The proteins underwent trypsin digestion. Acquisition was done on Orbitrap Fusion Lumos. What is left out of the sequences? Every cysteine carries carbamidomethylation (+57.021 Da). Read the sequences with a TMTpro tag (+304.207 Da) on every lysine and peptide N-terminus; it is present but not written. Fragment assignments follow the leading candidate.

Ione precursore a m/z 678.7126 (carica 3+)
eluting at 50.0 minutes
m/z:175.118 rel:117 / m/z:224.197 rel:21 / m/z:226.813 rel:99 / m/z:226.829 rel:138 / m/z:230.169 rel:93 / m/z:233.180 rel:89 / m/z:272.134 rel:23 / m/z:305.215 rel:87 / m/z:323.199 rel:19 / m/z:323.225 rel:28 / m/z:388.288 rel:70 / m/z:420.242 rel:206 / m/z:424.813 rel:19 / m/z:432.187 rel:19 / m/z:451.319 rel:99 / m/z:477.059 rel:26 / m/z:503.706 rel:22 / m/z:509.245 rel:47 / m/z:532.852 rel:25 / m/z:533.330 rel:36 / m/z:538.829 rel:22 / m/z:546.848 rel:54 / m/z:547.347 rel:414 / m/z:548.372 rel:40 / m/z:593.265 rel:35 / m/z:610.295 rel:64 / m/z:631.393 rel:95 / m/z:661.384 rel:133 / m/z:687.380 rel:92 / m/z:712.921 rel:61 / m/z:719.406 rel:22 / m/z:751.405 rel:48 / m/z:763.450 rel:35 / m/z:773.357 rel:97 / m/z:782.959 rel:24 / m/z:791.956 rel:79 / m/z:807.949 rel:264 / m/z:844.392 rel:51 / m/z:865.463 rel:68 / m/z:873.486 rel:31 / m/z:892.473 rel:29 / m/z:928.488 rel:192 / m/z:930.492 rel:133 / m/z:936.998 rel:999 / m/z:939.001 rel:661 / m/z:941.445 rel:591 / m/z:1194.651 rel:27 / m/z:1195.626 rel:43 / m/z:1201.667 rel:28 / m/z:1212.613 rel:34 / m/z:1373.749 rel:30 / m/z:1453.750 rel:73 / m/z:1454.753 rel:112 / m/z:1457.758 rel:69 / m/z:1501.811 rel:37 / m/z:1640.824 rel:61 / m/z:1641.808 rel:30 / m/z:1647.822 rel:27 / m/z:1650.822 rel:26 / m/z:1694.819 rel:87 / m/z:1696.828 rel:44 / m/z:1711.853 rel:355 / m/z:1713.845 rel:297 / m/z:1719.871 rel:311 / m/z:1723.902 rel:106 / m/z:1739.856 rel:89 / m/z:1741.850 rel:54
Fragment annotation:
175.118,y1
509.245,y4
610.295,y5
773.357,y6
844.392,y7
941.445,y8
1373.749,y9
687.380,y9^2+
1501.811,y10
751.405,y10^2+
807.949,y11^2+
420.242,b1
533.330,b2
661.384,b3
547.347,b4^2+
631.393,b6^2+
712.921,b7^2+
763.450,b8^2+
791.956,b9^2+
873.486,b10^2+
272.134,y2-NH3
593.265,y5-NH3
538.829,b4-NH3^2+
782.959,b9-H2O^2+
305.215,cleaved tag
Peptide: DLQKPAYTGYNR - 0.99
Molecular formula: C79[13C]14H146N20[15N]4O26
Calculated mass: 2033.1191 Da
Precursor error: -1.5 ppm
Matched intensity: 36%
Bonds covered: 11 of 11
Observed mass: 2033.116 Da